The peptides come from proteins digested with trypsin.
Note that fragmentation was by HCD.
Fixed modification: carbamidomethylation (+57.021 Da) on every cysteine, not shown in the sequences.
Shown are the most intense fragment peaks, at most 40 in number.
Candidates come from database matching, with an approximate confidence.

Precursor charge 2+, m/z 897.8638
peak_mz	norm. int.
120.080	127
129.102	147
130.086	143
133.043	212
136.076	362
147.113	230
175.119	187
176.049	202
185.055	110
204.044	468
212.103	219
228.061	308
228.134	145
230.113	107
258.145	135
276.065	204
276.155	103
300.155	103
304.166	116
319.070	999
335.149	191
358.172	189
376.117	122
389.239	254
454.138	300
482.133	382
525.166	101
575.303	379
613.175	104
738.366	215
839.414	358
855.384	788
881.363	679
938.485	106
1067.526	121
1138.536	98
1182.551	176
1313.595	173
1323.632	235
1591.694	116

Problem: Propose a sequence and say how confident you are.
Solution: [+43.0058]-CDYMDEVTYGELEK
Chance of being right: 99%

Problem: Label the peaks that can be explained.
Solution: {"129.10": "y1-18", "130.09": "y1-17", "133.04": "imm C(cam)", "136.08": "imm Y", "147.11": "y1", "176.05": "a1", "204.04": "b1", "258.15": "y2-18", "276.16": "y2", "300.16": "internal GEL", "319.07": "b2", "376.12": "internal MDE", "389.24": "y3", "454.14": "a3", "482.13": "b3", "525.17": "internal DYMD", "575.30": "y5", "613.18": "b4", "738.37": "y6", "839.41": "y7", "938.49": "y8", "1067.53": "y9", "1182.55": "y10", "1313.60": "y11", "1591.69": "y13"}

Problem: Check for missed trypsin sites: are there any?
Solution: Count: 0.

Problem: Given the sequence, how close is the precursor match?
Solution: The theoretical value, m/z 897.8635, yields a relative error of +0.4 ppm.

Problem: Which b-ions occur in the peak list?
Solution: b1, b2, b3 and b4.

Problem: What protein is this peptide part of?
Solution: Heterogeneous nuclear ribonucleoprotein U-like protein 2 (HNRNPUL2, Q1KMD3), residues 602 to 615.